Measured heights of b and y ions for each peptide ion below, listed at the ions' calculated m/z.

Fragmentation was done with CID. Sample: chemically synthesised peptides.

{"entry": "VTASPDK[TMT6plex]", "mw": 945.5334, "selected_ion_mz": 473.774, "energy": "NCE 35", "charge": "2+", "peaks": [[201.123, 80, "b2"], [272.160, 110, "b3"], [338.197, 120, "y4²⁺"], [359.193, 390, "b4"], [373.716, 80, "y5²⁺"], [376.276, 180, "y1"], [424.240, 80, "y6²⁺"], [456.245, 120, "b5"], [491.303, 40, "y2"], [571.272, 70, "b6"], [588.355, 1000, "y3"], [675.387, 220, "y4"], [746.425, 220, "y5"]]}

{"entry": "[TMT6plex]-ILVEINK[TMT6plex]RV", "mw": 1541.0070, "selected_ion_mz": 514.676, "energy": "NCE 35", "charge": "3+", "peaks": [[274.187, 10, "y2"], [316.226, 20, "y3²⁺"], [343.254, 100, "b1"], [373.248, 20, "y4²⁺"], [429.790, 1000, "y5²⁺"], [456.338, 120, "b2"], [494.311, 70, "y6²⁺"], [543.845, 70, "y7²⁺"], [555.407, 150, "b3"], [600.387, 310, "y8²⁺"], [634.921, 110, "b7²⁺"], [684.449, 780, "b4"], [745.488, 10, "y4"], [797.533, 30, "b5"], [858.572, 10, "y5"], [987.615, 10, "y6"]]}

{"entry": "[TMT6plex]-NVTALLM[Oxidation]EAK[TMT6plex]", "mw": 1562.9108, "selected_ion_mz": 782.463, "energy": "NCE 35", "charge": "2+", "peaks": [[344.213, 370, "b1"], [376.276, 540, "y1"], [418.741, 10, "y5²⁺"], [443.282, 360, "b2"], [447.313, 570, "y2"], [544.329, 310, "b3"], [561.326, 10, "y8²⁺"], [576.355, 280, "y3"], [615.366, 460, "b4"], [723.391, 280, "y4"], [728.450, 1000, "b5"], [836.475, 290, "y5"], [841.534, 630, "b6"], [949.559, 230, "y6"], [988.570, 130, "b7"], [1020.596, 180, "y7"], [1117.612, 290, "b8"], [1121.644, 300, "y8"], [1188.650, 220, "b9"], [1220.712, 200, "y9"]]}

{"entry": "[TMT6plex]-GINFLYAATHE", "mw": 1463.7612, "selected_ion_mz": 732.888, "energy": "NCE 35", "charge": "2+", "peaks": [[285.119, 400, "y2"], [287.192, 30, "b1"], [386.167, 330, "y3"], [400.276, 70, "b2"], [402.698, 10, "y7²⁺"], [457.204, 170, "y4"], [514.319, 80, "b3"], [528.241, 260, "y5"], [533.254, 60, "y9²⁺"], [589.796, 60, "y10²⁺"], [659.361, 590, "b10²⁺"], [661.387, 220, "b4"], [691.305, 220, "y6"], [774.471, 510, "b5"], [804.389, 30, "y7"], [937.534, 430, "b6"], [951.457, 40, "y8"], [1008.572, 510, "b7"], [1065.500, 40, "y9"], [1079.609, 630, "b8"], [1178.584, 40, "y10"], [1180.656, 1000, "b9"]]}

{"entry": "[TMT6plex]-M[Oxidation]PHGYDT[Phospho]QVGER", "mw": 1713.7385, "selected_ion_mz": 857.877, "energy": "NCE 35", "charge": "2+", "peaks": [[304.162, 40, "y2"], [361.183, 200, "y3"], [377.206, 510, "b1"], [460.251, 210, "y4"], [473.718, 160, "b6²⁺"], [474.258, 70, "b2"], [524.211, 50, "y8²⁺"], [552.721, 80, "y9²⁺"], [564.225, 70, "b7²⁺"], [588.310, 570, "y5"], [611.317, 250, "b3"], [621.251, 70, "y10²⁺"], [628.254, 140, "b8²⁺"], [668.339, 140, "b4"], [669.777, 180, "y11²⁺"], [677.789, 110, "b9²⁺"], [706.299, 110, "b10²⁺"], [769.324, 700, "y6"], [770.821, 50, "b11²⁺"], [831.402, 250, "b5"], [884.351, 100, "y7"], [946.429, 1000, "b6"], [1047.414, 110, "y8"], [1104.436, 250, "y9"], [1127.443, 50, "b7"], [1241.495, 320, "y10"], [1255.502, 40, "b8"], [1338.547, 810, "y11"], [1354.570, 170, "b9"], [1411.591, 50, "b10"], [1540.634, 150, "b11"]]}

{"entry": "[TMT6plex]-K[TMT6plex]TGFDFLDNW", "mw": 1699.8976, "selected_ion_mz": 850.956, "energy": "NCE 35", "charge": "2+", "peaks": [[504.300, 280, "b5²⁺"], [577.834, 100, "b6²⁺"], [587.428, 30, "b1"], [634.376, 80, "b7²⁺"], [688.476, 10, "b2"], [691.890, 1000, "b8²⁺"], [694.320, 30, "y5"], [745.497, 20, "b3"], [748.911, 640, "b9²⁺"], [892.566, 20, "b4"], [1007.593, 130, "b5"], [1154.661, 30, "b6"], [1267.745, 30, "b7"], [1382.772, 30, "b8"]]}

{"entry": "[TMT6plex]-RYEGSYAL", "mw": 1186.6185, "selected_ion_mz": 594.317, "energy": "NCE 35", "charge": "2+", "peaks": [[203.139, 40, "y2"], [366.202, 10, "y3"], [368.203, 40, "b4²⁺"], [386.271, 50, "b1"], [411.719, 150, "b5²⁺"], [493.251, 1000, "b6²⁺"], [528.769, 950, "b7²⁺"], [549.335, 30, "b2"], [678.377, 70, "b3"], [735.399, 30, "b4"], [802.362, 10, "y7"], [822.431, 90, "b5"], [985.494, 200, "b6"], [1056.531, 110, "b7"]]}

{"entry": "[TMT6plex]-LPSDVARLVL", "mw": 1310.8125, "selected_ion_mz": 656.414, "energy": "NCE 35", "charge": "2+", "peaks": [[231.170, 30, "y2"], [343.254, 420, "b1"], [344.254, 60, "y3"], [440.307, 10, "b2"], [485.290, 210, "y9²⁺"], [500.355, 20, "y4"], [527.339, 80, "b3"], [541.332, 160, "b8²⁺"], [571.393, 30, "y5"], [590.866, 330, "b9²⁺"], [642.366, 550, "b4"], [670.461, 550, "y6"], [741.434, 70, "b5"], [785.488, 20, "y7"], [812.472, 30, "b6"], [872.520, 20, "y8"], [968.573, 40, "b7"], [969.573, 1000, "y9"]]}

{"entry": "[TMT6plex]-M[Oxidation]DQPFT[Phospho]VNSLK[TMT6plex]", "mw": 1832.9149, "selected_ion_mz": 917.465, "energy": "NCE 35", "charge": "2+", "peaks": [[376.276, 380, "y1"], [377.206, 90, "b1"], [395.255, 20, "y5²⁺"], [489.360, 100, "y2"], [492.233, 690, "b2"], [559.296, 110, "y7²⁺"], [576.392, 120, "y3"], [607.823, 30, "y8²⁺"], [620.291, 480, "b3"], [690.435, 430, "y4"], [717.344, 40, "b4"], [729.366, 730, "y10²⁺"], [789.503, 1000, "y5"], [864.412, 240, "b5"], [970.517, 70, "y6"], [1045.426, 30, "b6"], [1117.586, 140, "y7"], [1144.495, 10, "b7"], [1214.638, 440, "y8"], [1258.538, 50, "b8"], [1342.697, 50, "y9"], [1457.724, 90, "y10"], [1458.654, 40, "b10"]]}

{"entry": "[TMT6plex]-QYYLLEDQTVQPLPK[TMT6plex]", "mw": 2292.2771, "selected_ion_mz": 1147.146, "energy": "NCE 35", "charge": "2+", "peaks": [[358.229, 60, "b1"], [376.276, 70, "y1"], [473.328, 980, "y2"], [521.292, 110, "b2"], [586.413, 60, "y3"], [683.465, 810, "y4"], [684.355, 340, "b3"], [797.440, 280, "b4"], [811.524, 160, "y5"], [910.592, 430, "y6"], [1011.640, 150, "y7"], [1039.566, 370, "b6"], [1154.593, 410, "b7"], [1254.725, 230, "y9"], [1282.652, 220, "b8"], [1383.768, 450, "y10"], [1482.768, 390, "b10"], [1496.852, 160, "y11"], [1609.936, 140, "y12"], [1610.826, 1000, "b11"], [1707.879, 20, "b12"], [1773.000, 70, "y13"], [1820.963, 440, "b13"], [1918.016, 10, "b14"], [1936.063, 60, "y14"]]}

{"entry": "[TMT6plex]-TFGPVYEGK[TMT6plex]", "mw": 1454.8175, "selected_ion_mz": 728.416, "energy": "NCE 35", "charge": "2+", "peaks": [[331.218, 370, "b1"], [376.276, 120, "y1"], [433.297, 1000, "y2"], [461.266, 30, "y6²⁺"], [478.286, 430, "b2"], [489.777, 30, "y7²⁺"], [535.308, 640, "b3"], [562.340, 360, "y3"], [563.311, 80, "y8²⁺"], [632.361, 60, "b4"], [731.429, 60, "b5"], [824.472, 50, "y5"], [894.492, 230, "b6"], [921.524, 820, "y6"], [978.546, 940, "y7"], [1023.535, 740, "b7"], [1080.556, 90, "b8"], [1125.614, 750, "y8"]]}

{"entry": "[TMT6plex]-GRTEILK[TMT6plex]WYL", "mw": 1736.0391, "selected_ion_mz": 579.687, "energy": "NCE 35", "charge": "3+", "peaks": [[222.150, 105, "b2²⁺"], [272.674, 105, "b3²⁺"], [295.165, 158, "y2"], [337.195, 842, "b4²⁺"], [393.737, 211, "b5²⁺"], [419.755, 632, "y4²⁺"], [443.293, 211, "b2"], [450.279, 263, "b6²⁺"], [476.297, 105, "y5²⁺"], [544.340, 211, "b3"], [628.908, 1000, "b7²⁺"], [673.383, 158, "b4"], [721.948, 526, "b8²⁺"], [725.935, 474, "y9²⁺"], [786.467, 158, "b5"], [803.479, 316, "b9²⁺"], [838.502, 369, "y4"], [899.551, 158, "b6"], [951.586, 263, "y5"], [1064.671, 263, "y6"]]}

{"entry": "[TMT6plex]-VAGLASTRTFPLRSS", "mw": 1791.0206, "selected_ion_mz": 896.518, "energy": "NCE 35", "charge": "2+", "peaks": [[329.239, 161, "b1"], [349.183, 18, "y3"], [400.276, 107, "b2"], [457.297, 143, "b3"], [482.272, 36, "y8²⁺"], [543.827, 71, "b9²⁺"], [559.320, 125, "y5"], [570.381, 179, "b4"], [611.831, 18, "y11²⁺"], [617.361, 54, "b10²⁺"], [641.418, 179, "b5"], [665.888, 71, "b11²⁺"], [668.373, 36, "y12²⁺"], [696.883, 54, "y13²⁺"], [706.388, 143, "y6"], [722.430, 89, "b12²⁺"], [728.450, 107, "b6"], [732.402, 107, "y14²⁺"], [800.480, 500, "b13²⁺"], [807.436, 196, "y7"], [829.498, 250, "b7"], [843.996, 1000, "b14²⁺"], [963.537, 36, "y8"], [985.599, 107, "b8"], [1064.585, 36, "y9"], [1086.647, 54, "b9"], [1151.617, 18, "y10"], [1222.654, 36, "y11"], [1233.715, 125, "b10"], [1392.759, 36, "y13"], [1443.852, 36, "b12"], [1463.797, 54, "y14"], [1599.953, 36, "b13"]]}